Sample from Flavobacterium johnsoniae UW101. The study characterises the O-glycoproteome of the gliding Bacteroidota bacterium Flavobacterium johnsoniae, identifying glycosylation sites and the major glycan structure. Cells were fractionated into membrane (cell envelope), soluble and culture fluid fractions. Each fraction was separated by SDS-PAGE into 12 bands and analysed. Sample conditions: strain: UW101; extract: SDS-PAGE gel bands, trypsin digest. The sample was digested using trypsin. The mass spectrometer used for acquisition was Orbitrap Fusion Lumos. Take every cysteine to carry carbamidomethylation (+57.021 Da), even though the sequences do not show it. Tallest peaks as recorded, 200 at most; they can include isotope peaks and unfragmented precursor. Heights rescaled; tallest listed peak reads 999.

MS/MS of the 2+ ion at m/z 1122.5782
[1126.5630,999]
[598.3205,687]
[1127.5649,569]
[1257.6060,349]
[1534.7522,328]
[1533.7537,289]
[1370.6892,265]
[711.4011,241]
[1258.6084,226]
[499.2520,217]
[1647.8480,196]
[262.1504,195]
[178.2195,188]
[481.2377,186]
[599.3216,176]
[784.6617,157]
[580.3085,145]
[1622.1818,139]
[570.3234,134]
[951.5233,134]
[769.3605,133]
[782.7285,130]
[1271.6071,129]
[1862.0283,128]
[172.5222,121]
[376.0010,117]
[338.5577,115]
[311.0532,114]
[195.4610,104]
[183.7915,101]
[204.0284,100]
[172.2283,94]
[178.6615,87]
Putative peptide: [Acetyl]-ALGTNVIYLMPIFPHGTDSR
Match probability: 0.40
Other candidates: none in contention
Identified fragments: y2 = 262.1504 | b5-18 = 481.2377 | b5 = 499.2520 | a6 = 570.3234 | b6-18 = 580.3085 | b6 = 598.3205 | b6 isotope = 599.3216 | b7 = 711.4011 | y7 = 769.3605 | y10 = 1126.5630 | y10 isotope = 1127.5649 | y11 = 1257.6060 | y11 isotope = 1258.6084 | y12 = 1370.6892 | y13 = 1533.7537 | y13 isotope = 1534.7522